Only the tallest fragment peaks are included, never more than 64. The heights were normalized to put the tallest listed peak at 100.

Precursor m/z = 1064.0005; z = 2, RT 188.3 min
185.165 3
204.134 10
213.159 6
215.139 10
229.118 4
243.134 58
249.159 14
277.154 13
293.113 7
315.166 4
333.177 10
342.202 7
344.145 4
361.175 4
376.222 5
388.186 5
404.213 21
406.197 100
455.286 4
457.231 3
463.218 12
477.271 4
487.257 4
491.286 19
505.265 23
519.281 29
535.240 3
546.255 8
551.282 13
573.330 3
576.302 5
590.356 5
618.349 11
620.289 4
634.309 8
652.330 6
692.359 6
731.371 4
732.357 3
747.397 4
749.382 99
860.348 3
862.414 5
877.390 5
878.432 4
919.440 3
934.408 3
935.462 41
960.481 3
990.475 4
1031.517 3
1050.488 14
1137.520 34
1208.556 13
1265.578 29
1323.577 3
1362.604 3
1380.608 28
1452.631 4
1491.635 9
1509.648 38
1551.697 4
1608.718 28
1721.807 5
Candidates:
1) IEYIVEDGASDWPTFAEK[Carbamidomethyl] (prob. 0.50)
2) IEYIVEDGASDWPTFAE[Carbamidomethyl]K (prob. 0.25)
The fragments leave the site open.
Measured neutral mass: 2125.986 Da
Explained peaks (top candidate):
| m/z | ion |
|---|---|
| 185.165 | int. IV-CO |
| 204.134 | y1 |
| 213.159 | int. IV |
| 215.139 | a2 |
| 229.118 | int. VE |
| 243.134 | b2 |
| 249.159 | int. YI-CO |
| 277.154 | int. YI |
| 293.113 | int. EY |
| 315.166 | y2-H2O |
| 333.177 | y2 |
| 342.202 | int. IVE |
| 344.145 | int. VED |
| 376.222 | int. YIV |
| 388.186 | b3-H2O |
| 404.213 | y3 |
| 406.197 | b3 |
| 457.231 | int. IVED |
| 491.286 | a4 |
| 505.265 | int. EYIV |
| 519.281 | b4 |
| 546.255 | int. PTFAE |
| 551.282 | y4 |
| 590.356 | a5 |
| 618.349 | b5 |
| 652.330 | y5 |
| 731.371 | y6-H2O |
| 732.357 | y6-NH3 |
| 747.397 | b6 |
| 749.382 | y6 |
| 862.414 | b7 |
| 919.440 | b8 |
| 935.462 | y7 |
| 990.475 | b9 |
| 1050.488 | y8 |
| 1137.520 | y9 |
| 1208.556 | y10 |
| 1265.578 | y11 |
| 1362.604 | y12-H2O |
| 1380.608 | y12 |
| 1491.635 | y13-H2O |
| 1509.648 | y13 |
| 1608.718 | y14 |
| 1721.807 | y15 |

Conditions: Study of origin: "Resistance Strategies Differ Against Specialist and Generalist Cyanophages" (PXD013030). The sample: organism: Synechococcus; treatment: cyanophage infection. Cleavage enzyme: trypsin. Instrument: Q Exactive (fragmentation by HCD).